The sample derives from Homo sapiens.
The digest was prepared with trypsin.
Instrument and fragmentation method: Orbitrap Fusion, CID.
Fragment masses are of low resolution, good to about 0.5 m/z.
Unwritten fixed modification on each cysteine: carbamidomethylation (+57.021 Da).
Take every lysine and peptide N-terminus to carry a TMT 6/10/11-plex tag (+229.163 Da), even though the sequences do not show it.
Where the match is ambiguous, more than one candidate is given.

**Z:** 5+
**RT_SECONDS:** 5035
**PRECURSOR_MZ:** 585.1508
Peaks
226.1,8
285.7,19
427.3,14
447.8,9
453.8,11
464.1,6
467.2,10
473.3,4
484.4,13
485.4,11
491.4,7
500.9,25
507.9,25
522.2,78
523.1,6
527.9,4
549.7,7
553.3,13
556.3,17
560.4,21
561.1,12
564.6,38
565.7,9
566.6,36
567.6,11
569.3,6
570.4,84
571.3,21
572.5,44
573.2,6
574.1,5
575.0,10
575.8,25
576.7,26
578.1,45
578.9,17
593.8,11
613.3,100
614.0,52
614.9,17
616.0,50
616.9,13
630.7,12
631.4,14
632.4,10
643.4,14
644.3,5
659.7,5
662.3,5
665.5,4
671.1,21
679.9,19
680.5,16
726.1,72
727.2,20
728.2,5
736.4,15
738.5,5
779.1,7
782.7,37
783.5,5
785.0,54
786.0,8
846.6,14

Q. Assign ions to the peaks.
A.
b8²⁺ 613.3
y3 570.4
b10²⁺ 726.1
b16³⁺ 785.0
y7²⁺ 616.0
b7²⁺ 578.1
y6²⁺ 572.5
b11²⁺ 782.7
y11³⁺ 566.6
y5²⁺ 507.9
b5²⁺ 500.9
y3+i 571.3
y3²⁺ 285.7
y8²⁺ or y15³⁺ 679.9
y9²⁺ 736.4
b12²⁺ 846.6
y2 473.3

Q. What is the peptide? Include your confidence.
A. LKGQDPGAPQLQSESKPPK (high)

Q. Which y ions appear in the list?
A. y2, y3, y5, y6, y7, y9 and y11.

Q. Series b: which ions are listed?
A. b5, b7, b8, b10, b11, b12 and b16.

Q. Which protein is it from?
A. G patch domain-containing protein 4 (GPATCH4, Q5T3I0), residues 185 to 203.

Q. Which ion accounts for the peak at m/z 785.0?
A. m/z 785.0 = b16³⁺; the first 16 residues (LKGQDPGAPQLQSESK), charge 3+.